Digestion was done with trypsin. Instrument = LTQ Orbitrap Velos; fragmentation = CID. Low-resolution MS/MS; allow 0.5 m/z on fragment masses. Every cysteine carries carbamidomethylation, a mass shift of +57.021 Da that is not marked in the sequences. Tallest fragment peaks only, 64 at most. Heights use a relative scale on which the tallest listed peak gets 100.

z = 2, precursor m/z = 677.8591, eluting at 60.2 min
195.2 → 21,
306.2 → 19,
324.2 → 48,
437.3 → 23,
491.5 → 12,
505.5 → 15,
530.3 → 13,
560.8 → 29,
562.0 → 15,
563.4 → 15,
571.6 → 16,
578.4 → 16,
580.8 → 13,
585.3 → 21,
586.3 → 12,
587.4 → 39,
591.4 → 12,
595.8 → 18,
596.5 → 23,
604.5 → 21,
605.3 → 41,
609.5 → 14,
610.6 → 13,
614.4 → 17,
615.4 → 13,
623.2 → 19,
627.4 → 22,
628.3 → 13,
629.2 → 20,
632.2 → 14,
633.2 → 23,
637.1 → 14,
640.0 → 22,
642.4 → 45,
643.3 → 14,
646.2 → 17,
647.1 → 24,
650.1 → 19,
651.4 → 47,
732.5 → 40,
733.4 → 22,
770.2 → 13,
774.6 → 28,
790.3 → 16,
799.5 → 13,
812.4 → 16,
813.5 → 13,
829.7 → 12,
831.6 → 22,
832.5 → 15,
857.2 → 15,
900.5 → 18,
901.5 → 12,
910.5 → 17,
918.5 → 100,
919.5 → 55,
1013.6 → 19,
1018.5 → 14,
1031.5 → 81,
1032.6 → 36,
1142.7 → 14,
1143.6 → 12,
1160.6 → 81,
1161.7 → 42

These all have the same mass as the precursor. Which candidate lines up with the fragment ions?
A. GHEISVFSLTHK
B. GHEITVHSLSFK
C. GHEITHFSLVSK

A fits best. Totals of matched b and y ions: 14 for A, 10 for B and 9 for C.

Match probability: 0.99
Interpreted peaks: y5 585.3, y6 732.5, y7 831.6, y8 918.5, y9 1031.5, y10 1160.6, b2 195.2, b3 324.2, b4 437.3, b6 623.2, y9-H2O 1013.6, y10-H2O 1142.7, b3-H2O 306.2, y6 iso1 733.4, y8 iso1 919.5, y9 iso1 1032.6, y10-H2O iso1 1143.6, y10 iso1 1161.7